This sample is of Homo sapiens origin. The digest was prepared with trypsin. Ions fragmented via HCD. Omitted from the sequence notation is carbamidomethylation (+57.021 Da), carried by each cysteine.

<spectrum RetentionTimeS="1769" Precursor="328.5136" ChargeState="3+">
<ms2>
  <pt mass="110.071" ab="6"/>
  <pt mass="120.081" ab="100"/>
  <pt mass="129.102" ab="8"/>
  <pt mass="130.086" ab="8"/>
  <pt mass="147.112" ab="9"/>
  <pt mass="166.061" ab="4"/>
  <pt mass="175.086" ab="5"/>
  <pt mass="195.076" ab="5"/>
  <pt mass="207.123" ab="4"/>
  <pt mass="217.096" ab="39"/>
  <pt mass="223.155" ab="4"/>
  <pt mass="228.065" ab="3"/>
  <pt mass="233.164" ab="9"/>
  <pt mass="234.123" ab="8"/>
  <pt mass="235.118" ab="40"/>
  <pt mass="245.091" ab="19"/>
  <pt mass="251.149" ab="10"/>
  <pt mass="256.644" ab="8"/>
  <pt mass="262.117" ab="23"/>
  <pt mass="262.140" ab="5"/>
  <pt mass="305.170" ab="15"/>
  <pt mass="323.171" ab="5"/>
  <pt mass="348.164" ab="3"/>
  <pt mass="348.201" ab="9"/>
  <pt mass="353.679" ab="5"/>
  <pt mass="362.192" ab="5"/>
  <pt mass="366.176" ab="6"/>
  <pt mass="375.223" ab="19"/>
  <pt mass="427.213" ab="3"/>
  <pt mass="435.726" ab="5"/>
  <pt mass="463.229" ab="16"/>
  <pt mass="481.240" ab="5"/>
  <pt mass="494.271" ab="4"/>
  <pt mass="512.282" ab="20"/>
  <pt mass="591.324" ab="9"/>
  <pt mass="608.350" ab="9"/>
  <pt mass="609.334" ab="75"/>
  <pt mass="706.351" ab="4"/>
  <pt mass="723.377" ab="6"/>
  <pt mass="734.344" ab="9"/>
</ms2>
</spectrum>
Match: IFNPHLN[+0.9840]K (confidence 0.99)
Modified residues: deamidation on N7 | Chemical formula: C46H70N12O12 | Neutral mass: 982.519 Da
Peak assignments: 147.112 (y1), 262.140 (y2), 375.223 (y3), 512.282 (y4), 256.644 (y4^2+), 609.334 (y5), 305.170 (y5^2+), 723.377 (y6), 362.192 (y6^2+), 435.726 (y7^2+), 129.102 (y1-H2O), 130.086 (y1-NH3), 494.271 (y4-H2O), 706.351 (y6-NH3), 353.679 (y6-NH3^2+), 427.213 (y7-NH3^2+), 233.164 (a2), 207.123 (internal PH-CO), 223.155 (internal HL-CO), 234.123 (internal FN-CO), 235.118 (internal PH), 251.149 (internal HL), 262.117 (internal FN), 348.201 (internal PHL), 366.176 (internal HLN[+0.9840]), 463.229 (internal PHLN[+0.9840]), 110.071 (immonium H), 120.081 (immonium F)